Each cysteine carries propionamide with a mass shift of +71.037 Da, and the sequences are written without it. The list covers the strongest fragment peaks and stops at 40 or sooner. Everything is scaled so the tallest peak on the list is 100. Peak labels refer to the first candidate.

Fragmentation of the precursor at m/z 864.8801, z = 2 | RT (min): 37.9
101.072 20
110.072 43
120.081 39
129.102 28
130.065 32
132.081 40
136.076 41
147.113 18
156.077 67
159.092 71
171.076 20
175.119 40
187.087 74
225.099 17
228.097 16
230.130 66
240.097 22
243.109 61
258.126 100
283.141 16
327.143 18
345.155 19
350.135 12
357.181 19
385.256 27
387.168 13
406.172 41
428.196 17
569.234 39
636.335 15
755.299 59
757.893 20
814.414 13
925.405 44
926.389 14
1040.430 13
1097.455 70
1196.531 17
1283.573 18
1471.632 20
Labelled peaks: 156.077 -> y1; 243.109 -> y2; 406.172 -> y3; 569.234 -> y4; 755.299 -> y6; 925.405 -> y8; 1040.430 -> y9; 1097.455 -> y10; 1196.531 -> y11; 1471.632 -> y14; 258.126 -> b2; 345.155 -> b3; 225.099 -> y2-H2O; 327.143 -> b3-H2O; 428.196 -> b4-H2O; 230.130 -> a2; 350.135 -> internal GEY; 110.072 -> imm H; 136.076 -> imm Y; 159.092 -> imm W
Call: AWSTSVGDGIGEYYSH [99%]
Calculated monoisotopic mass: 1727.7427 Da | Precursor error: +1.7 ppm | Explained intensity: 62% | Measured neutral mass: 1727.746 Da | Order not shown by the fragments: A1-W2, T4-S5, G9-I10, G11-E12

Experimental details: Proteolysis: trypsin. Acquired on Q Exactive.